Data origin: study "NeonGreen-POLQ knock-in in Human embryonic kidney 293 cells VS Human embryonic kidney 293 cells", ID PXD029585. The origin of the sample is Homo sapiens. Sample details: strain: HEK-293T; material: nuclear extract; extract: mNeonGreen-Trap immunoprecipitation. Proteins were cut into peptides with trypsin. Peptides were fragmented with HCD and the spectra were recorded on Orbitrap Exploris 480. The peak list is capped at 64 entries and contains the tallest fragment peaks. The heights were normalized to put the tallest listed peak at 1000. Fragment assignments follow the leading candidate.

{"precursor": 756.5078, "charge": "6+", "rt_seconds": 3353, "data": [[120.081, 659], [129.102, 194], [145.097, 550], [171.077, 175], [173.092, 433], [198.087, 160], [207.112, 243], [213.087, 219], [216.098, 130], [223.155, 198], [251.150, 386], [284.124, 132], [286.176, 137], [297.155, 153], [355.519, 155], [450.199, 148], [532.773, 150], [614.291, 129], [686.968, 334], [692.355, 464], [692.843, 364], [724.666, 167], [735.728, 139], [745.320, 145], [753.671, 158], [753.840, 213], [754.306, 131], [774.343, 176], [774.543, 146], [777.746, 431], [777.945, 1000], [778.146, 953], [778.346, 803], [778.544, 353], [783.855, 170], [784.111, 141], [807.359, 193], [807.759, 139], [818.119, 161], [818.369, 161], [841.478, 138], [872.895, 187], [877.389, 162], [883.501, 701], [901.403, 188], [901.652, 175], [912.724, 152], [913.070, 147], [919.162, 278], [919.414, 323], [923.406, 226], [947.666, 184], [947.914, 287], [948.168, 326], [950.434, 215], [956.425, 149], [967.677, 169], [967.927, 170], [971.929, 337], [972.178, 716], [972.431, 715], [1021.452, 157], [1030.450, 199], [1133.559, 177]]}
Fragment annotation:
120.081 imm F
198.087 b2-H2O
216.098 b2
297.155 b3-H2O
355.519 y8+++
532.773 y8++
686.968 y17+++
724.666 y18+++
753.671 precursor-NH3^6
753.840 precursor-NH3^6 iso1
877.389 y22+++
913.070 b25+++
1030.450 b10-H2O
Rank 1: QSVTSFPDADAFHHQVHDDDLLSSSEEECKDRERPMYGR
Conf.: about even, 60%
Observed mass: 4533.003 Da